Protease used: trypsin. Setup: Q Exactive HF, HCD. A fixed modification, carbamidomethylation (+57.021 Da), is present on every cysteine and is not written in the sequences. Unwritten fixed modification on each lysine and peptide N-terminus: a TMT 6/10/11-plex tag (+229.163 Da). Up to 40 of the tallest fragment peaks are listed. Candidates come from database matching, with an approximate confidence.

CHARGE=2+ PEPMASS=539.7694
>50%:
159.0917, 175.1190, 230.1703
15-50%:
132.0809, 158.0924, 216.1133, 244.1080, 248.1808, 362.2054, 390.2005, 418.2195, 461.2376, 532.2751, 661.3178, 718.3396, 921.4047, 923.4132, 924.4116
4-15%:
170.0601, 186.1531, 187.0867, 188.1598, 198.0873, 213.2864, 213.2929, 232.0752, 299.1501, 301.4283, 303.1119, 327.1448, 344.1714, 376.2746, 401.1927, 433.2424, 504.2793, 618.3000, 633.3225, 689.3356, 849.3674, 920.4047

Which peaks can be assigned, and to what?
y1-NH3 158.0924
imm(W) 159.0917
y1 175.1190
int(GW-CO) 216.1133
intact tag 230.1703
int(GW) 244.1080
y2-NH3 344.1714
a1 362.2054
b1 390.2005
y3-NH3 401.1927
y3 418.2195
a2 433.2424
b2 461.2376
a3 504.2793
b3 532.2751
y5 618.3000
a4 633.3225
b4 661.3178
y6 689.3356
b5 718.3396

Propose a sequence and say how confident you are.
CAAEGWR, firm